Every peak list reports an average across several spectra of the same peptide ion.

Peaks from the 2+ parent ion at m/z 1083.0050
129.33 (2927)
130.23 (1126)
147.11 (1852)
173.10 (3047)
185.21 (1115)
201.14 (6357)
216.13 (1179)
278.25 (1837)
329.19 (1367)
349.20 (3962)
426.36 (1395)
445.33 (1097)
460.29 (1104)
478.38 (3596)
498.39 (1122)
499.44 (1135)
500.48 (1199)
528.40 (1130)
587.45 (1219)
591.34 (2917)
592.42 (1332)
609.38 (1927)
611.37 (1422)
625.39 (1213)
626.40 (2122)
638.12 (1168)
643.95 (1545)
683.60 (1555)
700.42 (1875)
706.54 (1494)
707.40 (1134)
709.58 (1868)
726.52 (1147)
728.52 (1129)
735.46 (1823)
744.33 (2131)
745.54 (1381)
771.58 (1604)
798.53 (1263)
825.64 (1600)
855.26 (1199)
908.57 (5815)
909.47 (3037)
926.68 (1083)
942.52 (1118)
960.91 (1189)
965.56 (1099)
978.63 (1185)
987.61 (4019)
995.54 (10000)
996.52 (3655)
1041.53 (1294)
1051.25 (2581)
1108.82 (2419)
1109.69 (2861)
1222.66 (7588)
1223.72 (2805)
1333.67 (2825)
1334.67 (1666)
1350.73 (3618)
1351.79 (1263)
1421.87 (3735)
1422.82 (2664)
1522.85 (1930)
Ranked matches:
- SLVDNNTAQNLSSDDIEAMK (confidence 0.99)
PTMs: none
Formula: C87H145N25O37S
Theoretical neutral mass: 2163.9954 Da
Intensity explained: 65%
Order not shown by the fragments: S1-L2, V3-N6, S13-D14
Explained peaks: 147.11: y1, 278.25: y2, 349.20: y3, 478.38: y4, 591.34: y5, 706.54: y6, 908.57: y8, 995.54: y9, 1108.82: y10, 1222.66: y11, 1350.73: y12, 1421.87: y13, 1522.85: y14, 201.14: b2, 744.33: b7, 129.33: y1-H2O, 460.29: y4-H2O, 1333.67: y12-NH3, 625.39: b6-H2O, 626.40: b6-NH3, 726.52: b7-H2O, 798.53: b8-NH3, 926.68: b9-NH3, 173.10: a2, 592.42: y5 isotope, 909.47: y8 isotope, 996.52: y9 isotope, 1223.72: y11 isotope, 1334.67: y12-NH3 isotope, 1351.79: y12 isotope, 1422.82: y13 isotope

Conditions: Sampled organism(s): Zea mays. MS2 fragmentation method: HCD. MS2 resolution: low (0.5 m/z tolerance).